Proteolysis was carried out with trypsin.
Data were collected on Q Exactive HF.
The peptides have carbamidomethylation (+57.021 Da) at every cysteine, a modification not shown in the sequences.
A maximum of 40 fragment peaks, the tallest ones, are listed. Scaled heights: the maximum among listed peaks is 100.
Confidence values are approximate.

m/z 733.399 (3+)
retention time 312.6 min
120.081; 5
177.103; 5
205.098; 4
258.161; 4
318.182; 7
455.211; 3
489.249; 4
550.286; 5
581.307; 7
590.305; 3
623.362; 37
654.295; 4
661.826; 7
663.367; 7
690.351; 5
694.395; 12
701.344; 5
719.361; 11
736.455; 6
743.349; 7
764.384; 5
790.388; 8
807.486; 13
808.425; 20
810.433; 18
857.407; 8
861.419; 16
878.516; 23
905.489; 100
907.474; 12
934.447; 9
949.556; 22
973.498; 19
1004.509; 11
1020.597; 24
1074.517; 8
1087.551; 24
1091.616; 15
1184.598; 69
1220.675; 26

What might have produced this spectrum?
GFLAPPFFTEAAAAALPTHLR
Confidence in the match: 0.99
Alternative assignments: nothing close

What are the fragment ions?
623.362 is y5; 736.455 is y6; 807.486 is y7; 878.516 is y8; 949.556 is y9; 1020.597 is y10; 1220.675 is y12; 808.425 is y15++; 905.489 is y17++; 205.098 is b2; 318.182 is b3; 177.103 is a2; 489.249 is internal-PPFF; 120.081 is F immonium

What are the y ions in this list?
y5, y6, y7, y8, y9, y10, y12, y15 and y17.